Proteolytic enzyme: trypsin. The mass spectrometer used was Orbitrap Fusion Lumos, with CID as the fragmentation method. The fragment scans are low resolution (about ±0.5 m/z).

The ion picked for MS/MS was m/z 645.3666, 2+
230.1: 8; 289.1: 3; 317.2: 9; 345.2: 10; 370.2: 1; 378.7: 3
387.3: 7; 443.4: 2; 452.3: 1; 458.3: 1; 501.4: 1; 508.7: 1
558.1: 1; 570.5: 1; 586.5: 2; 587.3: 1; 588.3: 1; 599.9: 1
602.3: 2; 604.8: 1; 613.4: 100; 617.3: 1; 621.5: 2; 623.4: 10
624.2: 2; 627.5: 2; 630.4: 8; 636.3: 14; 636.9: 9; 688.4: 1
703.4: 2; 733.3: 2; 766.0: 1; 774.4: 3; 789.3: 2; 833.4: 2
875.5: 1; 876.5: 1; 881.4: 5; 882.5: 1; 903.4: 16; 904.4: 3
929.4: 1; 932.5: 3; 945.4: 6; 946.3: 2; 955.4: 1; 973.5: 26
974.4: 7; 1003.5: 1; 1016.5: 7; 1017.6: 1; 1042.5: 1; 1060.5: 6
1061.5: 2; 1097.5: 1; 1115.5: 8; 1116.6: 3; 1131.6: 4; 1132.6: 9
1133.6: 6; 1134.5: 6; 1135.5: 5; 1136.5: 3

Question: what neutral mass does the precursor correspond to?
(m/z − 1.00728) × 2 = 1288.719 Da.

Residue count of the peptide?
Number of residues: 10.

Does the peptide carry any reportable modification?
Yes, it is modified: a TMT 6/10/11-plex tag on the N-terminus.

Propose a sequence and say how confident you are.
[TMT6plex]-SPSTTAELVR
How sure: secure, 99%

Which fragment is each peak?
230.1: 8 ?; 289.1: 3 a1+; 317.2: 9 b1+; 345.2: 10 y6++; 370.2: 1 ?; 378.7: 3 ?
387.3: 7 y3+; 443.4: 2 ?; 452.3: 1 ?; 458.3: 1 ?; 501.4: 1 ?; 508.7: 1 ?
558.1: 1 ?; 570.5: 1 ?; 586.5: 2 ?; 587.3: 1 ?; 588.3: 1 ?; 599.9: 1 ?
602.3: 2 ?; 604.8: 1 ?; 613.4: 100 ?; 617.3: 1 ?; 621.5: 2 ?; 623.4: 10 ?
624.2: 2 ?; 627.5: 2 ?; 630.4: 8 ?; 636.3: 14 parent-H2O++; 636.9: 9 ?; 688.4: 1 ?
703.4: 2 ?; 733.3: 2 ?; 766.0: 1 ?; 774.4: 3 b6+; 789.3: 2 ?; 833.4: 2 ?
875.5: 1 ?; 876.5: 1 ?; 881.4: 5 ?; 882.5: 1 ?; 903.4: 16 b7+; 904.4: 3 b7+ isotope
929.4: 1 ?; 932.5: 3 ?; 945.4: 6 ?; 946.3: 2 ?; 955.4: 1 ?; 973.5: 26 y9+
974.4: 7 y9+ isotope; 1003.5: 1 ?; 1016.5: 7 b8+; 1017.6: 1 b8+ isotope; 1042.5: 1 ?; 1060.5: 6 ?
1061.5: 2 ?; 1097.5: 1 ?; 1115.5: 8 b9+; 1116.6: 3 b9+ isotope; 1131.6: 4 ?; 1132.6: 9 ?
1133.6: 6 ?; 1134.5: 6 ?; 1135.5: 5 ?; 1136.5: 3 ?

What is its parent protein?
AHNAK nucleoprotein 2 (Ahnak2, A0A7N9VR94), residues 2832 to 2841.